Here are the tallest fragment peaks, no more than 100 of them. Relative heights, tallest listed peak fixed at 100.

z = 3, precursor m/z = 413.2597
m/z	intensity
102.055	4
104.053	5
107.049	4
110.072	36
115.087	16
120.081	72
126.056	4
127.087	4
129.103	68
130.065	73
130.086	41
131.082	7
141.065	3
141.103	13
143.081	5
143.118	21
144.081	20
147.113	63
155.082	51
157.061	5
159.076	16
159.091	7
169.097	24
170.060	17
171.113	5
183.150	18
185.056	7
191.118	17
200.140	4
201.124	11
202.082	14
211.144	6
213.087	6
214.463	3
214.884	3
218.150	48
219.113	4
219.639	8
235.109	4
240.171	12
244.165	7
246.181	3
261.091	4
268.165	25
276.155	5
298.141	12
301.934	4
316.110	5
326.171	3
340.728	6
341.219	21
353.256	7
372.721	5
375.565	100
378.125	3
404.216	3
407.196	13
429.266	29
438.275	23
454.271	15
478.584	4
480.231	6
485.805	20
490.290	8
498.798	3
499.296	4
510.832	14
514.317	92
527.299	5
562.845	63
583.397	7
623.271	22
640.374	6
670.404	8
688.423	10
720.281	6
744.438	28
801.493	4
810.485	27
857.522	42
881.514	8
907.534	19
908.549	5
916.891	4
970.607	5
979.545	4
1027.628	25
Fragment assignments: y(1) +K = 147.113, y(2) +A = 218.150, y(4) +GE = 404.216, y(7) +ARI = 744.438, y(7)++ = 372.721, y(8) +I = 857.522, y(8)++ = 429.266, y(9) +I = 970.607, y(9)++ = 485.805, y(10) +G = 1027.628, y(10)++ = 514.317, y(11)++ +P = 562.845, y(11)+++ = 375.565, b(2) +LP = 211.144, b(3) +G = 268.165, y(1)-H2O = 129.103, y(1)-NH3 = 130.086, y(2)-H2O = 200.140, y(2)-NH3 = 201.124, y(5)-H2O = 499.296, a(2) = 183.150, a(3) = 240.171, imm. E = 102.055
Proposed peptides: {"LPGIIARIGEAK": "very high"}
Calculated mass: 1236.7554 Da; Cleavages seen: 8 of 11; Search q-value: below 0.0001; Organism: Mus musculus; Precursor neutral mass: 1236.757 Da

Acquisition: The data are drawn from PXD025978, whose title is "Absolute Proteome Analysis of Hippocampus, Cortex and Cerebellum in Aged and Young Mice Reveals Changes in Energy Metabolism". The sample was prepared from Mus musculus. Recorded for this sample: strain: C57BL/10J; extract: SDS lysate, MED FASP LysC and trypsin digest. Proteolysis: trypsin. Acquisition details: instrument Q Exactive HF, fragmentation HCD.